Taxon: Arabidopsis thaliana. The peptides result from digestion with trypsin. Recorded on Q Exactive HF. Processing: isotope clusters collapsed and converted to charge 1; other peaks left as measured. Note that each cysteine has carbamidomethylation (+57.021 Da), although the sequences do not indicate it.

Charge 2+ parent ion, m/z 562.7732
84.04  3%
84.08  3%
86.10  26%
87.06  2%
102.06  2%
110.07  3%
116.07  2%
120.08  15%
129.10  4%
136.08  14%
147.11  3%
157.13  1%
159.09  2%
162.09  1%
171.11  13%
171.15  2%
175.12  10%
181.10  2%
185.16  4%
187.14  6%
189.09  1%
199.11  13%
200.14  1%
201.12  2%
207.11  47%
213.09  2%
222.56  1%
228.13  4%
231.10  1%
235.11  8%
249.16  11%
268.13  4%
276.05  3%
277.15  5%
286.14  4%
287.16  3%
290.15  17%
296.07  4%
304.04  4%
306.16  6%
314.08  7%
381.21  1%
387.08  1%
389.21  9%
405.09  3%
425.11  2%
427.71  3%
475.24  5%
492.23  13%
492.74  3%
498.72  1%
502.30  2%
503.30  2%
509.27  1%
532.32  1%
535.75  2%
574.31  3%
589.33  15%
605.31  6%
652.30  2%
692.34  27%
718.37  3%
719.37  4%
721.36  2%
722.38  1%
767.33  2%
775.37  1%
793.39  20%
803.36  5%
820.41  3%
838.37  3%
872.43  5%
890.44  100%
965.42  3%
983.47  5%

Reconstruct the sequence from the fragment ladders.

The precursor m/z of 562.7732 at charge 2+ translates to a neutral mass of 1123.532 Da.

y series, C-terminal end first, starting from the mass of water plus a proton (19.018):
y1 175.12: +156.10 = R
y2 306.16: +131.04 = M
y 492.23: +186.07 = a gap that fits W, or A + D, or E + G (order open)
y 605.31: +113.08 = L/I
y 692.34: +87.03 = S
y 793.39: +101.05 = T
y 890.44: +97.05 = P
Subtracting the last y ion from MH+: 234.10 = a gap that fits A + Y, or F + S, or H + P (order open)

That gives [234.10 Da]PTSL[186.07 Da]MR; these steps do not settle the rest. L = Leu or Ile.

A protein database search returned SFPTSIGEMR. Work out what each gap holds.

234.10: SF, 234.100 by calculation
186.07: GE, 186.064 by calculation
Its calculated mass is 1123.533 Da, and the precursor gives 1123.532.

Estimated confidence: 99%
Ion assignments:
ion	m/z
immonium E-H2O	84.04
immonium L/I	86.10
immonium E	102.06
immonium F	120.08
IG internal	171.11
y1	175.12
PT-H2O internal	181.10
TS internal	189.09
PT internal	199.11
SI internal	201.12
a2	207.11
b2	235.11
PTS-H2O internal	268.13
PTS internal	286.14
y2	306.16
y4	492.23
y5	605.31
y6	692.34
y7-H2O	775.37
y7	793.39
y8-H2O	872.43
y8	890.44